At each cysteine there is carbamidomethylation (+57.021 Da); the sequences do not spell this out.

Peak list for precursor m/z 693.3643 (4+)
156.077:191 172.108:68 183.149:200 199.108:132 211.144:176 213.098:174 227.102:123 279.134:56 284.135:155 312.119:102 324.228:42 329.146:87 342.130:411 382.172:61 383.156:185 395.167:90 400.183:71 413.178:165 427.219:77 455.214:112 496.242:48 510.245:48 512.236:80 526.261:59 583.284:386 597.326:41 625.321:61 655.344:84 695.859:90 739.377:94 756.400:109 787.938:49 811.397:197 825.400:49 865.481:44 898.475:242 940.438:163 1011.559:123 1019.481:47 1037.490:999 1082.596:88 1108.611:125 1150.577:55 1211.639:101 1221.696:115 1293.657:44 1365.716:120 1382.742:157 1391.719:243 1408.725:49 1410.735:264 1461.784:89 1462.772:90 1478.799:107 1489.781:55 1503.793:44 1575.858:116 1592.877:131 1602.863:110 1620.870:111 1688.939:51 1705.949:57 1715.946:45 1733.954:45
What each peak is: y1 = 156.077 | y2 = 213.098 | y3 = 284.135 | y4 = 413.178 | y5 = 526.261 | y6 = 583.284 | y8 = 811.397 | y9 = 940.438 | y10 = 1037.490 | y11 = 1150.577 | b3 = 329.146 | b4 = 400.183 | b7 = 756.400 | b14 = 1410.735 | b16 = 1620.870 | b17 = 1733.954 | y4-H2O = 395.167 | y10-H2O = 1019.481 | y10-H2O^2 = 510.245 | b3-NH3 = 312.119 | b4-H2O = 382.172 | b4-NH3 = 383.156 | b5-NH3 = 496.242 | b7-NH3 = 739.377 | b13-H2O = 1293.657 | b15-H2O = 1489.781 | b16-H2O = 1602.863 | b17-H2O = 1715.946 | a2 = 172.108 | a14 = 1382.742 | a16 = 1592.877 | a17 = 1705.949 | PI-CO internal = 183.149 | PE-CO internal = 199.108 | PI internal = 211.144 | PE internal = 227.102 | PIL internal = 324.228 | PED internal = 342.130 | LPED internal = 455.214 | PEDIG internal = 512.236 | PEDIGI internal = 625.321
Plausible peptides:
- QAEAISRPKGESGVPILPEDIGIEAGH | 0.99
PTMs: none
Formula: C120H196N34O41
Error: -0.6 ppm
Protein's organism: Caenorhabditis elegans

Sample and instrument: Sample origin: Caenorhabditis elegans. Sample details: strain: syp-4::ha(ie29); gfp::cosa-1(meIs8); genotype: HA-tagged SYP-4, GFP-tagged COSA-1; material: meiotic nuclei from germline; time: young adult (48 hours after L1); medium: peptone-enriched nematode growth medium with E. coli OP50; treatment: bait: anti-HA antibody (SYP-4::HA); extract: anti-HA immunoprecipitation, in-gel digestion. enzyme=chymotrypsin.